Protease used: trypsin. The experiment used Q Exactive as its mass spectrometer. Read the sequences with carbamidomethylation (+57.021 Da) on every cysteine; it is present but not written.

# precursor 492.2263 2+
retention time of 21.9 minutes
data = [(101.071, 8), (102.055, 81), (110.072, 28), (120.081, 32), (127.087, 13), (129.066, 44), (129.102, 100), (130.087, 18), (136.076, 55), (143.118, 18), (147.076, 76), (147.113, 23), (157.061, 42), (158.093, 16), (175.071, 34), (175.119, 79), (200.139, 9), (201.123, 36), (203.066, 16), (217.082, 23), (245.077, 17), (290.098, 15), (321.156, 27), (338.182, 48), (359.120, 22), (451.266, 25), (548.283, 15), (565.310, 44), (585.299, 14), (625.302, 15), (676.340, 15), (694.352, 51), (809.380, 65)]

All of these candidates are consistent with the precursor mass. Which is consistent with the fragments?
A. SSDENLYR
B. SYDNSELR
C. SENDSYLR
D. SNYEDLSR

Final answer: A, SSDENLYR. Number of matched b and y ions: 8 for A, 1 for B, 3 for C and 1 for D.

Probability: 0.99
Peak labels: y1 at 175.119, y2 at 338.182, y3 at 451.266, y4 at 565.310, y5 at 694.352, y6 at 809.380, b2 at 175.071, b3 at 290.098, y1-NH3 at 158.093, y2-NH3 at 321.156, y4-NH3 at 548.283, y5-H2O at 676.340, b2-H2O at 157.061, a2 at 147.076, SD internal at 203.066, DE-CO internal at 217.082, DE internal at 245.077, DEN internal at 359.120, imm(E) at 102.055, imm(Y) at 136.076